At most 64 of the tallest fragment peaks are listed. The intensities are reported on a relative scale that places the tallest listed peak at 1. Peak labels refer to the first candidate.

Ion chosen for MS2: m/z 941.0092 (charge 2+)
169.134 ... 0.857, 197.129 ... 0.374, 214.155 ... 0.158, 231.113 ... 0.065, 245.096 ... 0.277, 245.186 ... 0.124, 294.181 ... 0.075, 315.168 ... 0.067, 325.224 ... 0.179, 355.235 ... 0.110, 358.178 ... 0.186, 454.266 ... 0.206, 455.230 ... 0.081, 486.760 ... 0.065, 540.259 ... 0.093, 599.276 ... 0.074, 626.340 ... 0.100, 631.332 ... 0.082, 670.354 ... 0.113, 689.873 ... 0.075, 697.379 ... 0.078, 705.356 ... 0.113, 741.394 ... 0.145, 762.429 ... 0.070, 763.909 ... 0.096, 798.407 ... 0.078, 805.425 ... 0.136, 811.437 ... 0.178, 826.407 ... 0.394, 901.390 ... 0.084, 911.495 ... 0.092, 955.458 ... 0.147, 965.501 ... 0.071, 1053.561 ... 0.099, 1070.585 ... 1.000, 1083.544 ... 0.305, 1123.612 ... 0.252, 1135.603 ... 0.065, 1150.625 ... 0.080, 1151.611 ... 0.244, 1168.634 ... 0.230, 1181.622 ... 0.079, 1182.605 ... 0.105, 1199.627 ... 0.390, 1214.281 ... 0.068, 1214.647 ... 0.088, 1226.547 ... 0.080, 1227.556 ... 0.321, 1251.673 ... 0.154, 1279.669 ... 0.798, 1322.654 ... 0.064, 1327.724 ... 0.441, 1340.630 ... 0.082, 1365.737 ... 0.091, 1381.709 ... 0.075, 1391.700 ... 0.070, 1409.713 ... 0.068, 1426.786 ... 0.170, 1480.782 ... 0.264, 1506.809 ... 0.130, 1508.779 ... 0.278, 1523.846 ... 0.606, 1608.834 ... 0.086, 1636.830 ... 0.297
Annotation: 245.19 = y2 +IL; 1070.59 = y9; 1199.63 = y10 +E; 1327.72 = y11 +K; 1426.79 = y12 +V; 1523.85 = y13 +P; 762.43 = y13²⁺; 358.18 = b3 +(pyro)-QFV; 455.23 = b4 +P; 811.44 = b7 +VKE; 1409.71 = b12; 705.36 = b12²⁺; 1508.78 = b13 +V; 1636.83 = b14 +Q; 355.24 = y3-H2O; 1053.56 = y9-NH3; 1181.62 = y10-H2O; 1182.61 = y10-NH3; 1506.81 = y13-NH3; 1391.70 = b12-H2O; 231.11 = a2; 1381.71 = a12; 1480.78 = a13; 1608.83 = a14; 315.17 = internal SVQ; 325.22 = internal PVK; 454.27 = internal PVKE; 599.28 = internal PREES
Match: (pyro)-QFVPVKEPREESVQIL
Reliability: almost certain, 99%
Elemental formula: C86H137N21O26; Calculated monoisotopic mass: 1880.0044 Da; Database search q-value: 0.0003

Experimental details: The sample was taken from Caenorhabditis elegans. Sample details: strain: syp-4::ha(ie29); gfp::cosa-1(meIs8); genotype: HA-tagged SYP-4, GFP-tagged COSA-1; material: meiotic nuclei from germline; time: young adult (48 hours after L1); medium: peptone-enriched nematode growth medium with E. coli OP50; treatment: bait: anti-HA antibody (SYP-4::HA); extract: anti-HA immunoprecipitation, in-gel digestion. The enzyme used for digestion was chymotrypsin.